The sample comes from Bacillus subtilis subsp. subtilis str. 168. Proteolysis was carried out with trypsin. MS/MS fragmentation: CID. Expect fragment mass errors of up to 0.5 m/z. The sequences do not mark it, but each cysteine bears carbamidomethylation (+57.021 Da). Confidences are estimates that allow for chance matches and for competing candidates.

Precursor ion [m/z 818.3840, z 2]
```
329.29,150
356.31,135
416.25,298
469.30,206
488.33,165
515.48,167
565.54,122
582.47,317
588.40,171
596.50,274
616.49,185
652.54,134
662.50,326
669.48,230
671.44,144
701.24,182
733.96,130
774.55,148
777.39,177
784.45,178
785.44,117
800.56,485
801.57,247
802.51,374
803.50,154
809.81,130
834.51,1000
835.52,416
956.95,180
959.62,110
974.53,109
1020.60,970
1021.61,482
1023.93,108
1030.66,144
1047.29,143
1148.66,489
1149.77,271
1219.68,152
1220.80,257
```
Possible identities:
1) ISDTAQWGDFVSGPR | 99%
Mods: none
Molecular formula: C72H106N20O24
Calculated monoisotopic mass: 1634.7689 Da
Error: -9.4 ppm
Share of listed intensity explained: 65%
Bonds covered: 9 of 14
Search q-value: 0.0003
Species: Bacillus subtilis
Peptide ends: one end was not made by the enzyme
Order taken from the database: I1-T4, G13-R15
Peak assignments:
```
329.29,150 <y3>
356.31,135 <?>
416.25,298 <y4>
469.30,206 <?>
488.33,165 <b5>
515.48,167 <y5>
565.54,122 <?>
582.47,317 <?>
588.40,171 <a6>
596.50,274 <?>
616.49,185 <b6>
652.54,134 <?>
662.50,326 <y6>
669.48,230 <?>
671.44,144 <?>
701.24,182 <?>
733.96,130 <?>
774.55,148 <?>
777.39,177 <y7>
784.45,178 <b7-H2O>
785.44,117 <?>
800.56,485 <?>
801.57,247 <?>
802.51,374 <b7>
803.50,154 <b7 13C>
809.81,130 <parent-H2O++>
834.51,1000 <y8>
835.52,416 <y8 13C>
956.95,180 <?>
959.62,110 <?>
974.53,109 <b9>
1020.60,970 <y9>
1021.61,482 <y9 13C>
1023.93,108 <?>
1030.66,144 <?>
1047.29,143 <?>
1148.66,489 <y10>
1149.77,271 <y10 13C>
1219.68,152 <y11>
1220.80,257 <b11>
```